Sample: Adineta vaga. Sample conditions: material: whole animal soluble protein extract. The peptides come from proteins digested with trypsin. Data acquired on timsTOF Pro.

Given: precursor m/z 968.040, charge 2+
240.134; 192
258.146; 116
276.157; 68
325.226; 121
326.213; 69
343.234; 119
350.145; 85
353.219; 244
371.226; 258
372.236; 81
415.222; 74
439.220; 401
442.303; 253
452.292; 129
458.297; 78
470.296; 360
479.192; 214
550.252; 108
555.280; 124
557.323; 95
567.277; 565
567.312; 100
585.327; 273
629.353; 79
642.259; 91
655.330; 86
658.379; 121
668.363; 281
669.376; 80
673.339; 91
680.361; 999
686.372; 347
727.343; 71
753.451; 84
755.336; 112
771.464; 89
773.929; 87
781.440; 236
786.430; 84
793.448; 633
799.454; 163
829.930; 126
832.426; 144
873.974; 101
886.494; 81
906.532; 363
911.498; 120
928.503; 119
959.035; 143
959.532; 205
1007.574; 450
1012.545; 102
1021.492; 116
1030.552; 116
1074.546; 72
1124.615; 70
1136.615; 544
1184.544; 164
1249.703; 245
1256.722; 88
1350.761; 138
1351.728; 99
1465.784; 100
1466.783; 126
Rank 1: GLSLVDTLETLIIQYEK
ID confidence: secure, 99%
PTMs: none
Explained intensity: 75%
Cleavages seen: 13 of 16
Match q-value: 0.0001
Protein match: Vacuolar protein sorting-associated protein 16 homolog (EDS130_LOCUS17386, A0A814KBC5)
Residues: 740-756
Measured neutral mass: 1934.065 Da
Interpreted peaks: 240.134 b3-H2O, 258.146 b3, 276.157 y2, 343.234 a4, 353.219 b4-H2O, 371.226 b4, 415.222 int(SLVD), 439.220 y3, 442.303 a5, 452.292 b5-H2O, 470.296 b5, 550.252 y4-NH3, 567.277 y4, 567.312 b6-H2O, 585.327 b6, 658.379 a7, 668.363 b7-H2O, 680.361 y5, 686.372 b7, 771.464 a8, 773.929 y13-H2O^2+, 781.440 b8-H2O, 793.448 y6, 799.454 b8, 873.974 y15-H2O^2+, 906.532 y7, 928.503 b9, 959.035 precursor-H2O^2+, 959.532 precursor-NH3^2+, 1007.574 y8, 1124.615 b11-H2O, 1136.615 y9, 1249.703 y10, 1350.761 y11, 1465.784 y12, 1466.783 y12 M+1